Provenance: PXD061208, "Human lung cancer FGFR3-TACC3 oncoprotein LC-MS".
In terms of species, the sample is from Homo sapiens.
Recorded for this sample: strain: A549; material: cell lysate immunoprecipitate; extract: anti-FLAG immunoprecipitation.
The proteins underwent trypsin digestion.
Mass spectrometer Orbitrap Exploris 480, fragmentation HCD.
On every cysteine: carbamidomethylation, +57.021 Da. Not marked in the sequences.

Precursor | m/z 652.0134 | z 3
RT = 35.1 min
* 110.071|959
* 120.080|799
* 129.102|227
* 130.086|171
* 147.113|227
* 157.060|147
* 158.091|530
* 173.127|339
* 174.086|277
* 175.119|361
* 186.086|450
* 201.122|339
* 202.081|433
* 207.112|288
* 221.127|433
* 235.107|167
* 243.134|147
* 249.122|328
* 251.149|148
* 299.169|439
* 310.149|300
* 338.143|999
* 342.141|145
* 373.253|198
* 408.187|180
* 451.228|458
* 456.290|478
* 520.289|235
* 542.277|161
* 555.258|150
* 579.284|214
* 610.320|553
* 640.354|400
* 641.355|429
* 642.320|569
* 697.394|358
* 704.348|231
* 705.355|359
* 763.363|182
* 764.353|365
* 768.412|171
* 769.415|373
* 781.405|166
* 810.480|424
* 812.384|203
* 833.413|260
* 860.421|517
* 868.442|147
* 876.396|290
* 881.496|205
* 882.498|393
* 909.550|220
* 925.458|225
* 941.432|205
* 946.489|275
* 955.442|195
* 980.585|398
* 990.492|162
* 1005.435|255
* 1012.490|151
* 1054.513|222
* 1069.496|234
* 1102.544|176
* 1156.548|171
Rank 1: NSASVQNSSVAVLSVNHIK (0.90)
Elemental formula: C82H140N26O29
Mass error: -4.9 ppm
Backbone bonds with an ion: 6 of 18
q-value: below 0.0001
From protein: Ankyrin repeat domain-containing protein 17 (ANKRD17, O75179)
Residues: 2191-2209
Species: Homo sapiens
Measured neutral mass: 1953.018 Da
Order taken from the database: N1-S2, A3-V10, S14-I18
Peak labels:
110.071	immonium H
202.081	b2
810.480	y7
980.585	y9
697.394	y6
174.086	a2
147.113	y1
129.102	y1-18
909.550	y8
130.086	y1-17
342.141	b4-18
Looks chimeric with: NALESYAFNM(+15.99)K, charge 2, m/z 652.30; its peaks: b2 186.086, b3 299.169, y3 408.187, y4 555.258, y8 1005.435